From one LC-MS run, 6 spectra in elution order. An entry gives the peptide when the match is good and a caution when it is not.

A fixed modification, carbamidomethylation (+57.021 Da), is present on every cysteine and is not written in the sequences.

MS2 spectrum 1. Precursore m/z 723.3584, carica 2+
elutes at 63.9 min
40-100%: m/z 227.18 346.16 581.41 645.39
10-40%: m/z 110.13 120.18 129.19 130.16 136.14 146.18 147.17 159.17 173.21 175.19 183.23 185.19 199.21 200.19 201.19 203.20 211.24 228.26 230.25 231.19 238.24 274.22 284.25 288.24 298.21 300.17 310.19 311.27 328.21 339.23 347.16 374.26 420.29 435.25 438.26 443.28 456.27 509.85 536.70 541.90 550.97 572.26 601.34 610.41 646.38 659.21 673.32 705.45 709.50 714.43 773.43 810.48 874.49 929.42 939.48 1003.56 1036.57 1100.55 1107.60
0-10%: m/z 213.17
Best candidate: [Delta:H(2)C(2)]-FGDPETQPIM[Oxidation]LR
Confidence: 85%
Calculated mass: 1444.7021 Da; Mass error: +0.1 ppm; Explained intensity: 41%; Cleavages seen: 9 of 11; Observed mass: 1444.702 Da; Order not fixed by the main ion series: F1-G2, P8-I9
Marked peaks:
645.39 → y5
346.16 → b3
874.49 → y7
175.19 → y1
550.97 → y9(2+)
120.18 → imm. F
203.20 → a2
1100.55 → y9
231.19 → b2
773.43 → y6
328.21 → b3-H2O
714.43 → prec-H2O(2+)
443.28 → b4
1003.56 → y8
288.24 → y2
146.18 → a1
572.26 → b5
646.38 → y5+i
673.32 → b6
435.25 → y3
213.17 → b2-H2O

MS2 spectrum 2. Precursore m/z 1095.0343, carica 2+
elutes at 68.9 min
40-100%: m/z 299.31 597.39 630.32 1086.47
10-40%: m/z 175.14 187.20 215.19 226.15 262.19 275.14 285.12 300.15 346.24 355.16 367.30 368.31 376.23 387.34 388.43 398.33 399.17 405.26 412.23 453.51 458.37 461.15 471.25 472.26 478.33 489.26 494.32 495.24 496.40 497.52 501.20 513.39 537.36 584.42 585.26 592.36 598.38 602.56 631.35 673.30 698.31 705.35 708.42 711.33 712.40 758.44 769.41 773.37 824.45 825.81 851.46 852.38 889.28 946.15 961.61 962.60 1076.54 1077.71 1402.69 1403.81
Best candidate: ITNCLLAPSVTEMGAPQEEK via the M+1 peak
Confidence: 90%
Calculated mass: 2187.0552 Da; Explained intensity: 29%; Cleavages seen: 6 of 19; Observed mass: 2188.054 Da (M+1 peak); Order not fixed by the main ion series: I1-T2, N3-C4, L5-A7, P8-M13, G14-A15, P16-Q17, E18-K20
Marked peaks:
630.32 → y5
1086.47 → prec-NH3(2+)
631.35 → y5+i
585.26 → b5-NH3
1403.81 → y13+i
489.26 → b4
758.44 → y7
1402.69 → y13
187.20 → a2
698.31 → b6-NH3
472.26 → b4-NH3
215.19 → b2
405.26 → y3
471.25 → b4-H2O
769.41 → b7-NH3
584.42 → b5-H2O

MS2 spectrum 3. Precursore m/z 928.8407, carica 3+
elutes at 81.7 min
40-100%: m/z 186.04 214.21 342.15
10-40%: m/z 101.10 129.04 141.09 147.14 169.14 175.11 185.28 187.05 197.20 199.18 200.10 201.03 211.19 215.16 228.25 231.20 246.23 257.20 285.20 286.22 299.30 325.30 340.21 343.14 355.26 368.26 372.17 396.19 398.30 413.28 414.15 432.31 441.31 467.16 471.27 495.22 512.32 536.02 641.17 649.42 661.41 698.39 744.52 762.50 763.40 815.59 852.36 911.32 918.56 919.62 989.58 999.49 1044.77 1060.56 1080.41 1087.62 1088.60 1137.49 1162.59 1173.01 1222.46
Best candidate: NVQVANADLTEAK[Methyl]AALTAAGVTGTASVVK
Confidence: 40%
Other contenders: NVQVANADLTE[Methyl]AKAALTAAGVTGTASVVK [25%]; NVQVANAD[Methyl]LTEAKAALTAAGVTGTASVVK [10%]
Observed mass: 2783.500 Da
Marked peaks for the leading candidate:
186.04 → a2
342.15 → b3
214.21 → b2
1173.01 → y25(2+)
441.31 → b4
246.23 → y2
989.58 → y11
1044.77 → y22(2+)
762.50 → y8
918.56 → y10
147.14 → y1
1137.49 → y24(2+) or b11-H2O
815.59 → y18(2+)
661.41 → y7
1060.56 → y12
1080.41 → y23(2+)
512.32 → b5
413.28 → a4
495.22 → b5-NH3 or y11(2+)
432.31 → y4
1222.46 → y26(2+)
919.62 → y10+i

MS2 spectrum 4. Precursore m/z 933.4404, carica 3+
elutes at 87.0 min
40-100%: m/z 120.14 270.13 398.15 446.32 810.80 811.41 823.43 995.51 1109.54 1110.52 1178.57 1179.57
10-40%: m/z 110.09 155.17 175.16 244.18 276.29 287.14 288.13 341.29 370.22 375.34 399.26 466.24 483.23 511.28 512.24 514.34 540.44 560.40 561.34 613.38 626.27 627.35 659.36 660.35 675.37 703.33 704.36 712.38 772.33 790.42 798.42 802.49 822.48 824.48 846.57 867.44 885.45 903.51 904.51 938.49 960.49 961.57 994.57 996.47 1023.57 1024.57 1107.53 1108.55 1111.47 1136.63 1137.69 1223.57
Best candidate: FDGFVHSIGFAPGDQLDGDYVN[Deamidated]AVTR
Confidence: 98%
Calculated mass: 2797.2984 Da; Mass error: +0.4 ppm; Explained intensity: 56%; Cleavages seen: 17 of 25; Observed mass: 2797.299 Da; Order not fixed by the main ion series: F1-H6, P12-Q15
Marked peaks:
1110.52 → y10
995.51 → y9
1178.57 → b11
810.80 → y15(2+)
823.43 → y7
446.32 → y4
1179.57 → b11+i
120.14 → imm. F
561.34 → y5
1111.47 → y10+i
1107.53 → b10
960.49 → b9
996.47 → y9+i
703.33 → b6
276.29 → y2
660.35 → y6
885.45 → b8-H2O
790.42 → b7
903.51 → b8
175.16 → y1
1108.55 → b10+i
1223.57 → y11
938.49 → y8
110.09 → imm. H
961.57 → b9+i
824.48 → y7+i
375.34 → y3
846.57 → y16(2+)
675.37 → a6
704.36 → b6+i
904.51 → b8+i
772.33 → b7-H2O

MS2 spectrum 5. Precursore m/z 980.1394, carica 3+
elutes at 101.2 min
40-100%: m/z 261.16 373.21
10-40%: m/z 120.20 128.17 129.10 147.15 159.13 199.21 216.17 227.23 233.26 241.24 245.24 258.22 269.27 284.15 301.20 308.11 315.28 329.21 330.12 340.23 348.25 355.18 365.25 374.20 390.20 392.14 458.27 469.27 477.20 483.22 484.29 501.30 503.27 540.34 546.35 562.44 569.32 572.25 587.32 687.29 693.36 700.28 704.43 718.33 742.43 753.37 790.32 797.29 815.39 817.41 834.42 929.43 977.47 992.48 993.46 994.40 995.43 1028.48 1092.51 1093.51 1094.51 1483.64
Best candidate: GAVSLM[Oxidation]EIPTTGETLDNVVCFWQPEK via the M+1 peak
Confidence: 90%
Calculated mass: 2936.3936 Da; Explained intensity: 35%; Cleavages seen: 10 of 25; Observed mass: 2937.396 Da (M+1 peak); Order not fixed by the main ion series: G1-S4, L5-E7, P9-V18, P24-E25
Marked peaks:
373.21 → y3
994.40 → y7
817.41 → b8
1093.51 → y8
120.20 → imm. F
704.43 → b7
834.42 → y6
687.29 → y5
147.15 → y1
501.30 → y4
483.22 → y4-H2O
995.43 → y7+i
1094.51 → y8+i
693.36 → b14-H2O(2+)
159.13 → imm. W
355.18 → y3-H2O
374.20 → y3+i
315.28 → b4
258.22 → y2-H2O

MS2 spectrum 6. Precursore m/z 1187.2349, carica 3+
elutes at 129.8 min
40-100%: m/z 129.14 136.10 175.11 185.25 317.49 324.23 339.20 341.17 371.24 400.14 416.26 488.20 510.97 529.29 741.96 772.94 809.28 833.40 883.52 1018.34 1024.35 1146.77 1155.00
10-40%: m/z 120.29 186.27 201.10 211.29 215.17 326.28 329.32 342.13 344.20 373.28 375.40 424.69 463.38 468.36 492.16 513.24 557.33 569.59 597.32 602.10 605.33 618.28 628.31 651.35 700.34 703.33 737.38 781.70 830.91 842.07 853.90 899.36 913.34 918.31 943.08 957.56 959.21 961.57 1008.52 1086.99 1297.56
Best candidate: SSATAEDM[Oxidation]PDASFAGQQETFLNVQGFDAVLVAVK
Confidence: 90%
Calculated mass: 3558.6824 Da; Mass error: +0.1 ppm; Explained intensity: 20%; Cleavages seen: 8 of 33; Observed mass: 3558.683 Da; Order not fixed by the main ion series: A3-M8, P9-V23, F26-A28, V31-K34
Marked peaks:
175.11 → b2
1146.77 → y11
1018.34 → y10
529.29 → y5
809.28 → b8
416.26 → y4
129.14 → y1-H2O
961.57 → y9
120.29 → imm. F
628.31 → y6

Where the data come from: Experimental condition: organism: Salmonella enterica serovar Typhimurium; material: cells; medium: M9CA medium with glucose. The peptides result from digestion with trypsin. Instrument: Orbitrap Fusion Lumos. Fragment tolerance: 0.5 m/z.